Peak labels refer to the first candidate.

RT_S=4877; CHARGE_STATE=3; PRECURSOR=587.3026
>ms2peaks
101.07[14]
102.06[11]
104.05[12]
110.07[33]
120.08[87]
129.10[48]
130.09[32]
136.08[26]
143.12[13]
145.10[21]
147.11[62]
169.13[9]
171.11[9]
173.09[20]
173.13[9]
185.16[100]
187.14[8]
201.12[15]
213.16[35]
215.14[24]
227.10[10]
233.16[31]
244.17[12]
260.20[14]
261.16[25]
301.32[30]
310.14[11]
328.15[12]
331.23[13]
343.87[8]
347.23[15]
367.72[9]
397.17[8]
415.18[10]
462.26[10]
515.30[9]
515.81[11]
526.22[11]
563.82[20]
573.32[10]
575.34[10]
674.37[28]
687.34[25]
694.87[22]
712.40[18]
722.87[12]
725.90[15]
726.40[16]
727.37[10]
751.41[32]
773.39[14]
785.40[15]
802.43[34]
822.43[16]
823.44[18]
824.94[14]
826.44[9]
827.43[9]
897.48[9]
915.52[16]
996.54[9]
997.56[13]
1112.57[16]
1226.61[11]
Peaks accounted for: y1 +K = 147.11; y2 +L = 260.20; y3 +A = 331.23; y6 +DEV = 674.37; y7 +Q = 802.43; y8 +I = 915.52; b4 = 415.18; y1-H2O = 129.10; y1-NH3 = 130.09; y7-NH3 = 785.40; b4-H2O = 397.17; b5-H2O = 526.22; a1 = 102.06; int. PET-H2O = 310.14; int. PET = 328.15; Imm-Q = 101.07
Candidates: {"ETSPETSLIQDEVALK": "90%"}
Modified residues: none
Monoisotopic mass: 1758.8887 Da
Precursor mass error: -1.6 ppm
Intensity explained: 27%
Cleavages seen: 7 of 15
Source protein: Microtubule-associated protein 2 (Map2, P20357)
Location: 1159-1174
Neutral mass: 1758.886 Da
Further peaks fit a co-eluting peptide: VITAFNDGLNHLDSLK/3 at m/z 586.31, with b2 = 213.16; y3 = 347.23; y4 = 462.26; y5 = 575.34; y6 = 712.40; y7 = 826.44; y9 = 996.54

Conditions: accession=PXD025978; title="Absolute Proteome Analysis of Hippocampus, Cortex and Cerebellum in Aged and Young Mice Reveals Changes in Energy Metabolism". Taxonomy: Mus musculus. Experimental condition: strain: C57BL/10J; extract: SDS lysate, MED FASP LysC and trypsin digest. Digestion was done with trypsin. The instrument in this experiment was Q Exactive HF; ions were fragmented by HCD.